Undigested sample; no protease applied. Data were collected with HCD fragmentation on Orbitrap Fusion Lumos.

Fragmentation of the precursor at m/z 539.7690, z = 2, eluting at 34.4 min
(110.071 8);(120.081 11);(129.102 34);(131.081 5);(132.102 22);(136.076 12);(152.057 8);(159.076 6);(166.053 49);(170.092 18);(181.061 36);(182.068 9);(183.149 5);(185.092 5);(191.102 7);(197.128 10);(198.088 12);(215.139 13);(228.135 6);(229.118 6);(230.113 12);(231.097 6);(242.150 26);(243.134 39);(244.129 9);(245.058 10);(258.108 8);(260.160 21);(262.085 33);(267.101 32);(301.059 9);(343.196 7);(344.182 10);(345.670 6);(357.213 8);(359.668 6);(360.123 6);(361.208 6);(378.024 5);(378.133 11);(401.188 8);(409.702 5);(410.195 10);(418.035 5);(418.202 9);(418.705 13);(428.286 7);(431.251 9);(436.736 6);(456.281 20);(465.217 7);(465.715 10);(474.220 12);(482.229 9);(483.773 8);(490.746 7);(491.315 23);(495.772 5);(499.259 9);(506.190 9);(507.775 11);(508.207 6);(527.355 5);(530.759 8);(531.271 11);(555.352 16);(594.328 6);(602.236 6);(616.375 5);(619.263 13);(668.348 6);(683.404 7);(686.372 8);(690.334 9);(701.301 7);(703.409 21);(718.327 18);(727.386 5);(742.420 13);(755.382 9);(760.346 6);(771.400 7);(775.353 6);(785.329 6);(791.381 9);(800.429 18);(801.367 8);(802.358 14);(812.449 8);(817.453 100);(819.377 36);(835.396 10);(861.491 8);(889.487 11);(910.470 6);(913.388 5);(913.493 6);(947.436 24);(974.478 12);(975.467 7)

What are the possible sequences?
NM[+15.9949]NSRVTQL
Match confidence: 99%
Could also be: -

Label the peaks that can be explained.
132.102: y1; 198.088: b2-CH4SO; 242.150: y2-H2O; 243.134: y2-NH3; 245.058: b2-NH3; 260.160: y2; 262.085: b2; 343.196: y3-H2O; 344.182: y3-NH3; 359.668: b6(2+); 361.208: y3; 401.188: b7-H2O(2+); 410.195: b7(2+); 465.217: b8-H2O(2+); 474.220: b8(2+); 530.759: precursor-H2O(2+); 602.236: b5-NH3; 616.375: y5; 619.263: b5; 690.334: a6; 701.301: b6-NH3; 703.409: y6; 718.327: b6; 755.382: b7-CH4SO; 791.381: a7; 800.429: y7-NH3; 801.367: b7-H2O; 802.358: b7-NH3; 817.453: y7; 819.377: b7; 947.436: b8